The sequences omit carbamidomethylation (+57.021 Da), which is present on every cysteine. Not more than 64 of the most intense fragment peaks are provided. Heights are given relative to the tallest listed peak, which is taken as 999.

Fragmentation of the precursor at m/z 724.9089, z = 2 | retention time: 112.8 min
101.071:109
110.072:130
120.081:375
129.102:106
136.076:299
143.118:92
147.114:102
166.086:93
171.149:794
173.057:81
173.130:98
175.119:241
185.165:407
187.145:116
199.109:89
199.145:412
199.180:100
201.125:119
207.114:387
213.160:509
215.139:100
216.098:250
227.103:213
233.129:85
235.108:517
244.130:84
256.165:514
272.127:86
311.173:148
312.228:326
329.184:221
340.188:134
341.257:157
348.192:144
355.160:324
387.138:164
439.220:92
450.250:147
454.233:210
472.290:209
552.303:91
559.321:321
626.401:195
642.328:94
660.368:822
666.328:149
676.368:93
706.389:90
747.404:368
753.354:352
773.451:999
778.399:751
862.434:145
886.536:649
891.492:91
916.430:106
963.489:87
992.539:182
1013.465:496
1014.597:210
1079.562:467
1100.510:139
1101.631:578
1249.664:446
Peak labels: 175.119 is y1 +R; 472.290 is y4 +PVT; 559.321 is y5 +S; 660.368 is y6 +T; 773.451 is y7 +I; 886.536 is y8 +L; 1014.597 is y9 +Q; 1101.631 is y10 +S; 235.108 is b2 +SF; 348.192 is b3 +I; 676.368 is b6 +SQL; 207.114 is a2; 311.173 is internal ISQ-H2O; 329.184 is internal ISQ; 101.071 is imm Q; 120.081 is imm F
Peptide call: SFISQLITSPVTR
Assignment confidence: near certain
Modified residues: none
Elemental formula: C65H109N17O20
Precursor mass error: -0.2 ppm
Backbone bonds with an ion: 9 of 12
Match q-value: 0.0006
Cleavage: one end was not made by the enzyme

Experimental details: The digestion used trypsin. Fragmentation used: HCD.